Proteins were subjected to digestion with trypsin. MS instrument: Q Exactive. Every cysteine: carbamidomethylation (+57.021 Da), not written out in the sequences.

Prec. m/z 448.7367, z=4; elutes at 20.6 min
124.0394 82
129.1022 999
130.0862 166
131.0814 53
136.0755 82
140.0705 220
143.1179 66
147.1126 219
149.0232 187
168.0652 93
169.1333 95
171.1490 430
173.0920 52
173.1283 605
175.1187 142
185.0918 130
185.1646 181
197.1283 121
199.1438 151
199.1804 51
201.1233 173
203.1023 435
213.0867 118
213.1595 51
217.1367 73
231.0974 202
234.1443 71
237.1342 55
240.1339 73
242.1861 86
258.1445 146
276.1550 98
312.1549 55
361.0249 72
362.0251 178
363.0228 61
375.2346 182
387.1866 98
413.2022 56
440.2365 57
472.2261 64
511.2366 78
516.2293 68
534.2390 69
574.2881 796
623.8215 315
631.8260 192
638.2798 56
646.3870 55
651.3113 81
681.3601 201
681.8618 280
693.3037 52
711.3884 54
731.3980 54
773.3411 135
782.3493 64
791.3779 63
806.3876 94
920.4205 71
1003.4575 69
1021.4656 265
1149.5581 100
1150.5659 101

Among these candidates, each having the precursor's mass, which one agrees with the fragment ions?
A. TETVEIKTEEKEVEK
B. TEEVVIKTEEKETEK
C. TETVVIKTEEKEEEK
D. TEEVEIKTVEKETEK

C, sequence TETVVIKTEEKEEEK.

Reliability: 99%
Peak annotations:
m/z 129.1022: y(1)-H2O
m/z 130.0862: y(1)-NH3
m/z 147.1126: y(1)
m/z 203.1023: y(3)^2+
m/z 213.0867: b(2)-H2O
m/z 231.0974: b(2)
m/z 258.1445: y(2)-H2O
m/z 276.1550: y(2)
m/z 387.1866: y(3)-H2O
m/z 413.2022: b(4)-H2O
m/z 511.2366: y(8)^2+
m/z 516.2293: y(4)-H2O
m/z 534.2390: y(4)
m/z 631.8260: y(10)^2+
m/z 681.3601: y(11)^2+
m/z 681.8618: y(11)^2+ M+1
m/z 791.3779: y(6)
m/z 920.4205: y(7)
m/z 1003.4575: y(8)-H2O
m/z 1021.4656: y(8)
m/z 1149.5581: y(9)
m/z 1150.5659: y(9) M+1